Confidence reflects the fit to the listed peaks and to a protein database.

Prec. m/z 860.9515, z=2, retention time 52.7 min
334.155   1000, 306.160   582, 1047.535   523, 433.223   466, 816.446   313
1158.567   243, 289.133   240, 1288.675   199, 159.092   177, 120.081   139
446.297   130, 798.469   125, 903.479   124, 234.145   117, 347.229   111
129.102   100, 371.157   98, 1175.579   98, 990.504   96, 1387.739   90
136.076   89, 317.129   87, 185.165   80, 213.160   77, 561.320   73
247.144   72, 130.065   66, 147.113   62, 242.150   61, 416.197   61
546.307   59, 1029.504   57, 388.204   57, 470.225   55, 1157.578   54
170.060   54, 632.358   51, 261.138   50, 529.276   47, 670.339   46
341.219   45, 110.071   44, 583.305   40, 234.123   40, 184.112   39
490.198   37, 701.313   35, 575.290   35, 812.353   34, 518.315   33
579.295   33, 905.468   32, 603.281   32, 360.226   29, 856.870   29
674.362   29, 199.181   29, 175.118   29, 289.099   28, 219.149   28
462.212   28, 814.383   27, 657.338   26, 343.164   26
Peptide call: WFVLQGSSPSADVLSK
Probability: 99%
Mods: none
Elemental formula: C79H121N19O24
Precursor error: +3.1 ppm
Backbone bonds with an ion: 13 of 15
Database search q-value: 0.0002
Order not shown by the fragments: W1-F2, P9-S10
Fragment assignments:
120.08,imm F
129.10,y1-H2O
147.11,y1
159.09,imm W
185.17,int. VL-CO
213.16,int. VL
219.15,int. FV-CO
234.15,y2
242.15,int. LQ
247.14,int. FV
306.16,a2
334.16,b2
341.22,int. VLQ
347.23,y3
360.23,int. FVL
371.16,int. PSAD
433.22,b3
446.30,y4
470.23,int. PSADV
518.32,a4
546.31,b4
561.32,y5
579.30,y12-H2O²⁺
583.31,int. PSADVL
632.36,y6
657.34,b5-NH3
674.36,b5
816.45,y8
903.48,y9
990.50,y10
1047.54,y11
1157.58,y12-H2O
1158.57,y12-NH3
1175.58,y12
1288.68,y13
1387.74,y14

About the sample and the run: Digested with trypsin. How were the spectra acquired? On Q Exactive, using HCD.